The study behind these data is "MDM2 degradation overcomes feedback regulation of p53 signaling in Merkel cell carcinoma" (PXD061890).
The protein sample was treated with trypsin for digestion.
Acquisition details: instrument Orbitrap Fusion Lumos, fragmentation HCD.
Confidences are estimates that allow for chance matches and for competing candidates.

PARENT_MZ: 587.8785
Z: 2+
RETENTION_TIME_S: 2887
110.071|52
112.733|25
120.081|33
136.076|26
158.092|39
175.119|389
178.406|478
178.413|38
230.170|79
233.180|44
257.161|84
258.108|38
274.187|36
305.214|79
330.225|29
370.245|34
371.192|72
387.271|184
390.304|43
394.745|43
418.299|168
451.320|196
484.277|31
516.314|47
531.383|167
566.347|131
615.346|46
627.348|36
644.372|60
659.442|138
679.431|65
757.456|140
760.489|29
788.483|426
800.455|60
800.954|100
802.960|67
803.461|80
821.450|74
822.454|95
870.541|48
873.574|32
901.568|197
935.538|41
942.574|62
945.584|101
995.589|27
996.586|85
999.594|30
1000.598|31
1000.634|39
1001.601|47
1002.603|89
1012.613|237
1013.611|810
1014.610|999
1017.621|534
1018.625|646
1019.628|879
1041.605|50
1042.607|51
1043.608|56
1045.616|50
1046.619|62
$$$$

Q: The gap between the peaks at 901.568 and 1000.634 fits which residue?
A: The difference is 99.066, which corresponds to valine (V), residue mass 99.068.

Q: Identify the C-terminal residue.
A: R = arginine.

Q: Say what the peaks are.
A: 175.119 [y1 +R], 274.187 [y2 +V], 387.271 [y3 +I], 516.314 [y4 +E], 644.372 [y5 +Q], 757.456 [y6 +L], 418.299 [b1 +[TMTpro]-L], 531.383 [b2 +L], 659.442 [b3 +Q], 788.483 [b4 +E], 901.568 [b5 +I], 1000.634 [b6 +V], 158.092 [y1-NH3], 257.161 [y2-NH3], 370.245 [y3-NH3], 627.348 [y5-NH3], 390.304 [a1], 760.489 [a4], 873.574 [a5], 371.192 [internal LQE], 484.277 [internal LQEI], 305.214 [whole tag]

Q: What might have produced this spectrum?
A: [TMTpro]-LLQEIVR
Conf.: 99%

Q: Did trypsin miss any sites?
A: No.

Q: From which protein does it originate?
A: Protein virilizer homolog (VIRMA, Q69YN4), residues 1157 to 1163.

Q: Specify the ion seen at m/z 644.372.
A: The ion observed at m/z 644.372 is y5. It represents the last 5 residues (QEIVR), charge 1+.